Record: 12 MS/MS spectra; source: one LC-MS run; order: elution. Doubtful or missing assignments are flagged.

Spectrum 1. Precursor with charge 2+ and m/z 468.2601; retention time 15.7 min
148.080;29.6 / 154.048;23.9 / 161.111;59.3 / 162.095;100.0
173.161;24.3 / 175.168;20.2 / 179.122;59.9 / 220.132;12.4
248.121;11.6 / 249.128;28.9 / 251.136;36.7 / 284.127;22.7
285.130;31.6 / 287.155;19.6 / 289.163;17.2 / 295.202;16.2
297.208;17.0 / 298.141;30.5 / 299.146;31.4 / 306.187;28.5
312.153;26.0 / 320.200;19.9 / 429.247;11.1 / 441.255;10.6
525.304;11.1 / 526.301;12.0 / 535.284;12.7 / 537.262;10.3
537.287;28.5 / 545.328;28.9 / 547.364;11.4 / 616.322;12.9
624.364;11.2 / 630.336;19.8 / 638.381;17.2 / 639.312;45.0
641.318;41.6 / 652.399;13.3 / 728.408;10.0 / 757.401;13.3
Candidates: no reliable match

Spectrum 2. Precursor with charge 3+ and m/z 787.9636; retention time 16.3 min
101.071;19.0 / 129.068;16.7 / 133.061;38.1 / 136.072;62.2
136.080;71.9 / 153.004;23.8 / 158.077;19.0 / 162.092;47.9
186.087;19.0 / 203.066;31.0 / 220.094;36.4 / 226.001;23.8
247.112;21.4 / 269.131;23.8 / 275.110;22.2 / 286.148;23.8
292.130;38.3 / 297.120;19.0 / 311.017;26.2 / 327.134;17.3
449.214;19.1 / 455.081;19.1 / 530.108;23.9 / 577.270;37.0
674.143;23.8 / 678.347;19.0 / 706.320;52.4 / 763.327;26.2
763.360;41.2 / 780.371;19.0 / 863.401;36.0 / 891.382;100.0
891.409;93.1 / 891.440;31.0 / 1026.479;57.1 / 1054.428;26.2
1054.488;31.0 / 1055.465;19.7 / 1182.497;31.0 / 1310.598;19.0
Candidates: unknown

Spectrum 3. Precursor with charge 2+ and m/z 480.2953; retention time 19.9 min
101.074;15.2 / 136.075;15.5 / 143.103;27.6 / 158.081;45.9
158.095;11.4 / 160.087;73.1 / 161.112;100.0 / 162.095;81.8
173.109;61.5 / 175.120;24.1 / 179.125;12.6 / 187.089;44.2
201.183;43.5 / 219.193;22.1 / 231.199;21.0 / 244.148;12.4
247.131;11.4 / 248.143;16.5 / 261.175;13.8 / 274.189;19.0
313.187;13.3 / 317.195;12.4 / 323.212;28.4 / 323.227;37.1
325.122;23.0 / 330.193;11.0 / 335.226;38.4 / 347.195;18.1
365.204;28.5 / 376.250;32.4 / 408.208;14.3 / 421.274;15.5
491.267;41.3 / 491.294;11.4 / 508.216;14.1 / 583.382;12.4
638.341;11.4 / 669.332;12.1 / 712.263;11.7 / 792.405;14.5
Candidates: no peptide assigned

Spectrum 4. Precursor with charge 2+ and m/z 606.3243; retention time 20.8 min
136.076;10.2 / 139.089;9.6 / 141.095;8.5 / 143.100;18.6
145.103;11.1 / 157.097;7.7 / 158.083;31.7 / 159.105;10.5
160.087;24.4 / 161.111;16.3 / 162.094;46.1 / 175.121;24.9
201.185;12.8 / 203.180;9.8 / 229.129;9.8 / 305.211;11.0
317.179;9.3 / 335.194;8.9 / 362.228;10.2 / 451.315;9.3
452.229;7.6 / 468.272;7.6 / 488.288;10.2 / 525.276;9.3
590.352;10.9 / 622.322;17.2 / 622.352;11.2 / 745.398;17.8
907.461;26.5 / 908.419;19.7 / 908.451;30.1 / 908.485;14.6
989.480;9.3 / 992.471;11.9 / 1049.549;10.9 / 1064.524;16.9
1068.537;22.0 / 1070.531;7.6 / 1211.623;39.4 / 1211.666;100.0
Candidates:
1. [iTRAQ8plex]-GLMASSWR [0.35]
Annotated peaks: 175.121 y(1), 305.211 tag ion, 362.228 b(1)

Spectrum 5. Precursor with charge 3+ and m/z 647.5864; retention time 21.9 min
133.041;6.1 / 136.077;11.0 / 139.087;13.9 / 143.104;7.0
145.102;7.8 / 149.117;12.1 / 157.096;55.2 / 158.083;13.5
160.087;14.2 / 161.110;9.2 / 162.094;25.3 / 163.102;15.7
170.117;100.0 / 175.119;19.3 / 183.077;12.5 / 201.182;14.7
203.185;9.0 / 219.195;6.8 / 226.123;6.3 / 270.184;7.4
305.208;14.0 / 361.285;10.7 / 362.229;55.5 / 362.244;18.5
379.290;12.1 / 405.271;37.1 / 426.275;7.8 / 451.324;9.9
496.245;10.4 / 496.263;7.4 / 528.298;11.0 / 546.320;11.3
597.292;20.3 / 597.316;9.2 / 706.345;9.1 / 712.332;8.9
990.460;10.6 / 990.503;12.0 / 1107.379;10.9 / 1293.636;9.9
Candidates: unidentified

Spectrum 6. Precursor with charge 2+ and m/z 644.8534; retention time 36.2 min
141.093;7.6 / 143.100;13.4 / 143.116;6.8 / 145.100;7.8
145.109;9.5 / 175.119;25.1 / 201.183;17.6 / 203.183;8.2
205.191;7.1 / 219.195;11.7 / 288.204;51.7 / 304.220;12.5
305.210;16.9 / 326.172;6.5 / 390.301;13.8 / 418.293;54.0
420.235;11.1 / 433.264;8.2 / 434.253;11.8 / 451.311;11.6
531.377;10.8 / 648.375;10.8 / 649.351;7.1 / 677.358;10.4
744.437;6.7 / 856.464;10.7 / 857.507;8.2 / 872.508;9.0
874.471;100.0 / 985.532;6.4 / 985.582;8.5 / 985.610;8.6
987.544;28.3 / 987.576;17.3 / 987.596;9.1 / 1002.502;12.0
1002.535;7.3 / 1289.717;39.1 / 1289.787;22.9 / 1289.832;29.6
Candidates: not identified

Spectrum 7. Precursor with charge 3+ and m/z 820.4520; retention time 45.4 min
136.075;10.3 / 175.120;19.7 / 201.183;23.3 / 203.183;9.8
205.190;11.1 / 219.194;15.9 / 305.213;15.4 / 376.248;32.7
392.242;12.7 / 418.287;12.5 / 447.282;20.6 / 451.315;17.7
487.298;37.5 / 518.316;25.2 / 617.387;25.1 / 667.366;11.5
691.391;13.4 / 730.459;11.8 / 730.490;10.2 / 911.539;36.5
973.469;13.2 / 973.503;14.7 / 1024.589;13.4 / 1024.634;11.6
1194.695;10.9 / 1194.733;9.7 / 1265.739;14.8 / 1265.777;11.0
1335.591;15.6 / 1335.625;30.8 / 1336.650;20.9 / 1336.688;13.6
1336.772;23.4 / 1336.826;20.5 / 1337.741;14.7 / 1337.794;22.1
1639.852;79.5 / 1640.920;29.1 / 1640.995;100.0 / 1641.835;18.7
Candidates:
1. [iTRAQ8plex]-SLGEAQLSLYGDVEELK[iTRAQ8plex] [0.45]
Annotated peaks: 136.075 immonium Y, 305.213 tag ion, 392.242 b(1), 451.315 y(1), 691.391 b(4)

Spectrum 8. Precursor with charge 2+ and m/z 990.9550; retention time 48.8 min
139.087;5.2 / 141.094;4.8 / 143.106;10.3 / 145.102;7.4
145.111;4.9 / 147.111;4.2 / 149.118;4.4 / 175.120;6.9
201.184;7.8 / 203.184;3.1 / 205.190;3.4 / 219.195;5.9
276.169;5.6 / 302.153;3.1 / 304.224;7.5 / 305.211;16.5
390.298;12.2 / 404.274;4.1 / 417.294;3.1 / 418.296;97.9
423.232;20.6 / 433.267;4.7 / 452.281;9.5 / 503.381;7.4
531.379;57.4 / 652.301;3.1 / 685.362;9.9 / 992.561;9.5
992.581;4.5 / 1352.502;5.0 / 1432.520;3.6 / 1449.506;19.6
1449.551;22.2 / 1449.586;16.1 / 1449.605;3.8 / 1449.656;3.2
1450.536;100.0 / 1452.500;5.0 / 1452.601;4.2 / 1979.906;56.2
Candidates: unknown

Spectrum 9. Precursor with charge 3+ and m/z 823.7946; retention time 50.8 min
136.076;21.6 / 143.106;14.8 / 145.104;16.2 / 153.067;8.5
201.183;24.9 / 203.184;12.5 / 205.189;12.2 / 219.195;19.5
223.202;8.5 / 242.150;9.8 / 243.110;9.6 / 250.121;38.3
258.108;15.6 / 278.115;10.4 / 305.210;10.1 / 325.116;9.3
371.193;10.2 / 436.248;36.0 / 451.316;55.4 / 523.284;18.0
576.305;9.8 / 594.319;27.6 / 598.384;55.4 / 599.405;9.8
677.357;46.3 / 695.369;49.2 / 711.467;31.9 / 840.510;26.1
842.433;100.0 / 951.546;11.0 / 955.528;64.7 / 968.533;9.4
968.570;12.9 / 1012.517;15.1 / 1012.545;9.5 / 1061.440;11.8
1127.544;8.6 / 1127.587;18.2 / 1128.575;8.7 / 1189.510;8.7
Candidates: unidentified

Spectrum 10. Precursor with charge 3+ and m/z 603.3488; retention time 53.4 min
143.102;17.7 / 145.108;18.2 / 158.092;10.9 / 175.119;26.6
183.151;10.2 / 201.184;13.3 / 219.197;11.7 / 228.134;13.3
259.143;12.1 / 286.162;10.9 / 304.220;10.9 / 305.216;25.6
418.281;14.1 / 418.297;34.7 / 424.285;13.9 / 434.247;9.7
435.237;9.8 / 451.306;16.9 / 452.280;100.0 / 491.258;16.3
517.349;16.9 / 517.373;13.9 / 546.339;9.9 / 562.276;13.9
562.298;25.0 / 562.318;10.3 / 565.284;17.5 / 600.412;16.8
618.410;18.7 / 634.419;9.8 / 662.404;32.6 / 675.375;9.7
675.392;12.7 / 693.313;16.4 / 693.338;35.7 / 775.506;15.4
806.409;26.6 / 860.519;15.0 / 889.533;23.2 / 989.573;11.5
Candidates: no confident match

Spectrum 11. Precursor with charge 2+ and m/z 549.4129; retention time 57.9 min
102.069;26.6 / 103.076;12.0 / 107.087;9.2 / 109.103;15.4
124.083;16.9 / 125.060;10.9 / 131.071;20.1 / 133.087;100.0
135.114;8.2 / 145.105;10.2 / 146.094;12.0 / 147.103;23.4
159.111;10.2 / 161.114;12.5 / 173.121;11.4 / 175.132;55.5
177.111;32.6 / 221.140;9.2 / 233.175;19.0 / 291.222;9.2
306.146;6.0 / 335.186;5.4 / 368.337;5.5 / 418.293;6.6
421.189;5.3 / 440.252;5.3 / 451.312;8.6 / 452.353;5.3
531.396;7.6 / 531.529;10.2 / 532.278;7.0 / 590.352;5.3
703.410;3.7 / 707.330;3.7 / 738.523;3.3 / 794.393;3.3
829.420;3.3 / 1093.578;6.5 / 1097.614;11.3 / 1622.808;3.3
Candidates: none found

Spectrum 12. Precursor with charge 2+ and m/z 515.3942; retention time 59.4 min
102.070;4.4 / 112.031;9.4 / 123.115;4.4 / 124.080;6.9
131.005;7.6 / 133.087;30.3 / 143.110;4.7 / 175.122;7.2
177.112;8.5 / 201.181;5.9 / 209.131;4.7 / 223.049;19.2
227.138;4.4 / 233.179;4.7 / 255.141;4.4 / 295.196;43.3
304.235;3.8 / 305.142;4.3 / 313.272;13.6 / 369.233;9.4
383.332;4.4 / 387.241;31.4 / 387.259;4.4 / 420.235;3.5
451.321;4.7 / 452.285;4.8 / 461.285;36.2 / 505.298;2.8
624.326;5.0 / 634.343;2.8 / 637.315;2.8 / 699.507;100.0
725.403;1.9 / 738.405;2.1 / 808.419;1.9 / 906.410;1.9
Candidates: no confident match

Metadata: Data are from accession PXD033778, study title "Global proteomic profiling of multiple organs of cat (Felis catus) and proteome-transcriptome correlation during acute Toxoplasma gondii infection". Organism: Felis catus. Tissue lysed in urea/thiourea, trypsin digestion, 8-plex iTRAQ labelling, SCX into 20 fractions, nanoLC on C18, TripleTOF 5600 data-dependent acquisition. Recorded for this sample: time: 7 days post-infection. The peptides result from digestion with trypsin. Acquired on TripleTOF 5600.